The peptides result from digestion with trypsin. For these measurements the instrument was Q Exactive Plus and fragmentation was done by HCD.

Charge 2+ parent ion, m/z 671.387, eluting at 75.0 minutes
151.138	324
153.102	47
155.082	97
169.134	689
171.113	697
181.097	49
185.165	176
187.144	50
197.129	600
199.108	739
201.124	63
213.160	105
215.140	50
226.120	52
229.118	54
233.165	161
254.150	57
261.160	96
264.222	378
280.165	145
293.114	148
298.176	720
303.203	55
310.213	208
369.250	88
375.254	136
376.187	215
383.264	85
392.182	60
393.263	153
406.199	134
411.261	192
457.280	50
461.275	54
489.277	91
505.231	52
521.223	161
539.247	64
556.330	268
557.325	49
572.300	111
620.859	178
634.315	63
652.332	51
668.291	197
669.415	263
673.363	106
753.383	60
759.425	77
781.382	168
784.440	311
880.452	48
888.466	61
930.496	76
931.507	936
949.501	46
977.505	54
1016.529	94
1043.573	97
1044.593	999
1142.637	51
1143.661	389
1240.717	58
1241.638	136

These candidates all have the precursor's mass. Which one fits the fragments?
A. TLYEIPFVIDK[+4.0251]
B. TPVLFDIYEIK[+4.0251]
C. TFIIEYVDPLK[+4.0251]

Candidate B, TPVLFDIYEIK[+4.0251]. b and y ions matched: 4 for A, 16 for B and 4 for C.

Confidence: very strong
Fragment annotation: y1 = 151.138; int. PV-CO = 169.134; a2 = 171.113; b2-H2O = 181.097; int. VL-CO = 185.165; int. PV = 197.129; b2 = 199.108; int. DI-CO = 201.124; int. VL = 213.160; int. DI = 229.118; int. LF-CO = 233.165; int. LF = 261.160; y2 = 264.222; b3-H2O = 280.165; int. YE = 293.114; b3 = 298.176; int. PVL = 310.213; y3-H2O = 375.254; int. LFD = 376.187; a4 = 383.264; int. DIY = 392.182; y3 = 393.263; int. IYE = 406.199; b4 = 411.261; int. PVLF = 457.280; int. DIYE = 521.223; int. FDIY = 539.247; y4 = 556.330; y10²⁺ = 620.859; y5 = 669.415; b6 = 673.363; y6 = 784.440; y7 = 931.507; b8 = 949.501; y8 = 1044.593; y9 = 1143.661; y10 = 1240.717